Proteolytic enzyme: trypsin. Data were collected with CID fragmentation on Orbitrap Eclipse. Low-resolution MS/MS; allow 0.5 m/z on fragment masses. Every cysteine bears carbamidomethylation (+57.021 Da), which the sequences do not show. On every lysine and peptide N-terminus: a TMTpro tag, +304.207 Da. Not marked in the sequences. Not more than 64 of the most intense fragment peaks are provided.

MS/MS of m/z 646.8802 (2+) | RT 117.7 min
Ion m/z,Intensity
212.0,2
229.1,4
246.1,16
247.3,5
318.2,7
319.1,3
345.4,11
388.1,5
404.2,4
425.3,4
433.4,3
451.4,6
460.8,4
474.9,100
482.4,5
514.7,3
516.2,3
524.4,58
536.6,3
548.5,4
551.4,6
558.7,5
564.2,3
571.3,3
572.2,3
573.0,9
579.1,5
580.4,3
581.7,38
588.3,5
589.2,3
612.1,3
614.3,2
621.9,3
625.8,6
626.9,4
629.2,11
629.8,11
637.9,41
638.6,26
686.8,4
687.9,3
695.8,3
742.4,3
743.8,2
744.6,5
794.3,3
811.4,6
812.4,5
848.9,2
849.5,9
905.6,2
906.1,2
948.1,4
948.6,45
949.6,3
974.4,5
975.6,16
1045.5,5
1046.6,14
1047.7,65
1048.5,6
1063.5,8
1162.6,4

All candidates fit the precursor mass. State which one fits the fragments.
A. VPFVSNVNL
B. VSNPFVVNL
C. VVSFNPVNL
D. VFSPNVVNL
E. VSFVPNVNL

D, sequence VFSPNVVNL.

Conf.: near certain
Identified fragments: 229.1 [y2-NH3] | 246.1 [y2] | 345.4 [y3] | 551.4 [b2] | 637.9 [precursor-H2O++] | 742.4 [y7] | 849.5 [b5] | 948.6 [b6] | 949.6 [b6 M+1] | 1047.7 [b7]